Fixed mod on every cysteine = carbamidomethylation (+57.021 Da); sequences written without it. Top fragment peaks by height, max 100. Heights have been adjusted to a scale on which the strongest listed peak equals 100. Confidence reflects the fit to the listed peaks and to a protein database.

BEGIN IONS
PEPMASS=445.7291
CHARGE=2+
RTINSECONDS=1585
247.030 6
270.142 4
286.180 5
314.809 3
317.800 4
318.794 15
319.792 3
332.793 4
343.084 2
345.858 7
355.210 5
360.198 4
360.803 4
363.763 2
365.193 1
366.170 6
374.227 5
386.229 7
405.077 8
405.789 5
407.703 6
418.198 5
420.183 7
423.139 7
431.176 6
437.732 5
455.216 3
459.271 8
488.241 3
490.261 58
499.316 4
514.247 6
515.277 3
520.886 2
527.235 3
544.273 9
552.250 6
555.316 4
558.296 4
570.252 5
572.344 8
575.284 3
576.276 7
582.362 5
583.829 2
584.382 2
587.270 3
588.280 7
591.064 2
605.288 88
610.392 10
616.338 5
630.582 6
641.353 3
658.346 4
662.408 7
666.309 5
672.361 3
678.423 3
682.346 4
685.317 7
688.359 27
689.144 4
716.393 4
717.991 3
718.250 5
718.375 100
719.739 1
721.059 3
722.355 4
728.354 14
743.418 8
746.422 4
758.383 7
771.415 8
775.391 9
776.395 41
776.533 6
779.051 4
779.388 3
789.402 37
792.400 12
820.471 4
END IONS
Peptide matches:
- TALDSLDR - 0.98
Mods: none; Matched intensity: 40%; Bonds covered: 5 of 7; Neutral mass: 889.444 Da; Residues whose order the peaks leave open: L6-R8
Ions assigned: 286.180 [b3]; 431.176 [internal DSLD]; 488.241 [b5]; 490.261 [y4]; 587.270 [y5-H2O]; 605.288 [y5]; 718.375 [y6]; 789.402 [y7]

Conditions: enzyme=trypsin. Measured on timsTOF Pro.